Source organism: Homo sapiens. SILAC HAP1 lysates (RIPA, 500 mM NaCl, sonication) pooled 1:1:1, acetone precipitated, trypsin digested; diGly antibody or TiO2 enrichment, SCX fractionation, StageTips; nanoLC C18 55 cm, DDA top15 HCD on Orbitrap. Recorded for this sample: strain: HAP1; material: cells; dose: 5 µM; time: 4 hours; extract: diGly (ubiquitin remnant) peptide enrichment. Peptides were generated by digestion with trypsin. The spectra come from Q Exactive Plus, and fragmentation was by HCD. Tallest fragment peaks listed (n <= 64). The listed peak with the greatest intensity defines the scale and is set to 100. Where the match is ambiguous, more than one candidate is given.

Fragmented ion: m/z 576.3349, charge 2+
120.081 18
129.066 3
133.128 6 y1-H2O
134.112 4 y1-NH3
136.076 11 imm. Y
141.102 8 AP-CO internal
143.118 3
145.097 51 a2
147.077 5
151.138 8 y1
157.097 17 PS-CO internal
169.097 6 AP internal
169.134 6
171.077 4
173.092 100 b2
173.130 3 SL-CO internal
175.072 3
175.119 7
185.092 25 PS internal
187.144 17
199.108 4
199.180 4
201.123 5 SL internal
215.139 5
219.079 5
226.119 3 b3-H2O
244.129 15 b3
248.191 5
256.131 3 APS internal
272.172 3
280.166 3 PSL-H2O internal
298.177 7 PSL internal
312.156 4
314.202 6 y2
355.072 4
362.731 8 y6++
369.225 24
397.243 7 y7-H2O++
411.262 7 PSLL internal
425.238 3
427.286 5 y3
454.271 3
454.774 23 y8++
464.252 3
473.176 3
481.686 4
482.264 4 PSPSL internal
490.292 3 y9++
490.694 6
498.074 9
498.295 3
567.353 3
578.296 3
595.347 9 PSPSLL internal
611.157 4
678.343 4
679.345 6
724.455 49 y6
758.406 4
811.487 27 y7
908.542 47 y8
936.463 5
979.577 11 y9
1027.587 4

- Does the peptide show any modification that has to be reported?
  Yes. Reportable: a SILAC label on K11.

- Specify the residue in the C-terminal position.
  K = lysine.

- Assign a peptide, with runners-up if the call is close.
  {"TAAPSPSLLYK[+4.0251]": 0.99}

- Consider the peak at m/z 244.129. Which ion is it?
  m/z 244.129 is assigned as b3, that is, the first 3 residues (TAA), charge 1+.

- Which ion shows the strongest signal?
  m/z 173.092 is identified as b2, representing the first 2 residues (TA), charge 1+.

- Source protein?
  Death-inducer obliterator 1 (DIDO1, Q9BTC0), residues 519 to 529.

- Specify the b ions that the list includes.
  b2 and b3.